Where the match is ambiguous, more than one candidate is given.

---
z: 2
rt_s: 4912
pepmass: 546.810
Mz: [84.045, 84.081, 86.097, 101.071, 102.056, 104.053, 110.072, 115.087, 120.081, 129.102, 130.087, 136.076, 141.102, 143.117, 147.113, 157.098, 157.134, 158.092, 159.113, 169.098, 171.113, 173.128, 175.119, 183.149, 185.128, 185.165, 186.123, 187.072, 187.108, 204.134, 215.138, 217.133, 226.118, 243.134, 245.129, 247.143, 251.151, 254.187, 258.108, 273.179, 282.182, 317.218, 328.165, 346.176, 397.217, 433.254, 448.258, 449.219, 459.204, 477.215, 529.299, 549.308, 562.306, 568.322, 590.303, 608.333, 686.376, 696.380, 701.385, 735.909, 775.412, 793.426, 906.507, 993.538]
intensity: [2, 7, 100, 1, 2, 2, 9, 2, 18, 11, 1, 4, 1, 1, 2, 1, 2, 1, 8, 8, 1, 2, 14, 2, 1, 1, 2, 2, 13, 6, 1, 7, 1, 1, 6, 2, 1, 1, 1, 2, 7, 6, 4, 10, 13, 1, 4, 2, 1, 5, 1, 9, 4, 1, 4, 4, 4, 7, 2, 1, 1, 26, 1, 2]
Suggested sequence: VSLPFTMLGK
Estimated confidence: firm, 99%
Modified residues: none
Chemical formula: C51H85N11O13S
Bonds covered: 9 of 9
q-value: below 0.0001
Order not shown by the fragments: none
Fragment matches: 86.097 = Imm-L/I; 793.426 = y7; 120.081 = Imm-F; 187.108 = b2; 397.217 = y7^2; 129.102 = y1-18; 346.176 = int PFT; 549.308 = y5; 159.113 = a2; 169.098 = b2-18; 217.133 = int PF-28; 696.380 = y6; 84.081 = Imm-K-17; 282.182 = b3-18; 245.129 = int PF; 317.218 = y3; 204.134 = y2; 477.215 = int PFTM; 448.258 = y4; 590.303 = int PFTML; 328.165 = int PFT-18; 147.113 = y1; 993.538 = y9; 104.053 = Imm-M; 186.123 = y2-18; 143.117 = int LG-28; 906.507 = y8; 130.087 = y1-17; 775.412 = y7-18; 171.113 = int LG

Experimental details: Sample origin: Myxococcus xanthus DK 1622. The study asks how PilY1 and four minor pilins contribute to type IVa pilus extension in Myxococcus xanthus. Label-free proteomics was used on whole-cell extracts of cells grown on CTT agar and on pull-downs of tagged PilY1.3 or PilW3 against tagged GFP controls, to find interaction partners within the pilus machine. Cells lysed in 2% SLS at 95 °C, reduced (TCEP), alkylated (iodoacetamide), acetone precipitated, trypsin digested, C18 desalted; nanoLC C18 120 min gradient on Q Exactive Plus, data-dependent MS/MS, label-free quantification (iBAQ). Experimental condition: strain: DK1622 derivative. Digested with trypsin.